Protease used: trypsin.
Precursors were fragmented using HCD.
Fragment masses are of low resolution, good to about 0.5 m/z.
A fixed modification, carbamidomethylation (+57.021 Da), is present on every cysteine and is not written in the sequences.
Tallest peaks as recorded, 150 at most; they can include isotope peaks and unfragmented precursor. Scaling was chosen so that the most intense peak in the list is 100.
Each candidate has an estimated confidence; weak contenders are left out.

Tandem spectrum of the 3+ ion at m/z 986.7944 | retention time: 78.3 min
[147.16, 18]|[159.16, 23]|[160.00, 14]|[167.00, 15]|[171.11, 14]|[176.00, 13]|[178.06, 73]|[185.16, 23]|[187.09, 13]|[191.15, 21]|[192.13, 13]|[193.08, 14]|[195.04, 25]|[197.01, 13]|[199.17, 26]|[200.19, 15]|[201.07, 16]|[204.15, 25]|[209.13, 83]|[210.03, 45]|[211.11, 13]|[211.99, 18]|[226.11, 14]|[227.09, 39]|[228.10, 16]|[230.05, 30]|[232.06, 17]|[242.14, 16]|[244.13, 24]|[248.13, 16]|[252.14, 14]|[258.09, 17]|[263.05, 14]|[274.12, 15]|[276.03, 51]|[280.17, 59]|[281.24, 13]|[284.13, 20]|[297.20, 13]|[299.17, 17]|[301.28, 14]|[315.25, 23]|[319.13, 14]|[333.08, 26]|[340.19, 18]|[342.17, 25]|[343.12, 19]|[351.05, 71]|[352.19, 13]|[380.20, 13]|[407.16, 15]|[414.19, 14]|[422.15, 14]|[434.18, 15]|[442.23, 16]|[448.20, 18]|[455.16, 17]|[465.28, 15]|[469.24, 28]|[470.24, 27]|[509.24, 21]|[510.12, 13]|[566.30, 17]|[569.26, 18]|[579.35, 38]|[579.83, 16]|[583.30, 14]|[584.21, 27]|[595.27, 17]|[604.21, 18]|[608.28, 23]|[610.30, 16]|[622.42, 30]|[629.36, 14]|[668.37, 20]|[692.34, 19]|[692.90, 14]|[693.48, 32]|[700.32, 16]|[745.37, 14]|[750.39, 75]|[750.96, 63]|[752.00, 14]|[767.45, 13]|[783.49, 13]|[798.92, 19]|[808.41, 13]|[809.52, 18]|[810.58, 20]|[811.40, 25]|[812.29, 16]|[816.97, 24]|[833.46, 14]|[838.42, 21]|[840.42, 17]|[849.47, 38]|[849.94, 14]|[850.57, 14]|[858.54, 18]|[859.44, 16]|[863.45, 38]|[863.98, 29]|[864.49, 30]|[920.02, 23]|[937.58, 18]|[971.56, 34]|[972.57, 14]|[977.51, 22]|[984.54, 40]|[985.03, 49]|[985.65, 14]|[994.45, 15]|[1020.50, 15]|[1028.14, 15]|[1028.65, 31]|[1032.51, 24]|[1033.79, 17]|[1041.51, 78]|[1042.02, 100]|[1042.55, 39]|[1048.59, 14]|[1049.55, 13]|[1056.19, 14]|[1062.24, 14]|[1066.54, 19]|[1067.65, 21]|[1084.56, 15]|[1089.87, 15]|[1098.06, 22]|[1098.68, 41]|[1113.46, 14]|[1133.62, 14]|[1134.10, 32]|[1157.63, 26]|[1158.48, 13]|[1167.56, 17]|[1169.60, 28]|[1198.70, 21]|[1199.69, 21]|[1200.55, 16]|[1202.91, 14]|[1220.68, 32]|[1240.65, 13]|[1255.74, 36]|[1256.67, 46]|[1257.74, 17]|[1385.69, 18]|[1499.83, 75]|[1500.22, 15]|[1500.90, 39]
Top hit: AHAPACHLLGEVQDPELEGGLAAISACDG
ID confidence: almost certain, 99%
Calculated monoisotopic mass: 2957.3648 Da
Precursor mass error: -1.1 ppm
Share of listed intensity explained: 30%
Observed mass: 2957.361 Da
Peptide ends: one end was not made by the enzyme
Residues whose order the peaks leave open: A1-H2, P4-A5, C27-G29
Identified fragments: [(351.05, "y3"), (422.15, "y4"), (509.24, "y5"), (622.42, "y6"), (209.13, "b2"), (280.17, "b3"), (448.20, "b5"), (608.28, "b6"), (745.37, "b7"), (858.54, "b8"), (971.56, "b9"), (1028.65, "b10"), (1157.63, "b11"), (579.35, "b11²⁺"), (1256.67, "b12"), (692.90, "b13²⁺"), (1499.83, "b14"), (750.39, "b14²⁺"), (798.92, "b15²⁺"), (863.45, "b16²⁺"), (920.02, "b17²⁺"), (984.54, "b18²⁺"), (1041.51, "b20²⁺"), (1098.06, "b21²⁺"), (1133.62, "b22²⁺"), (333.08, "y3-H2O"), (840.42, "b8-H2O"), (252.14, "a3"), (191.15, "y2 or b2-H2O"), (352.19, "y3 13C"), (972.57, "b9 13C"), (1158.48, "b11 13C"), (1257.74, "b12 13C")]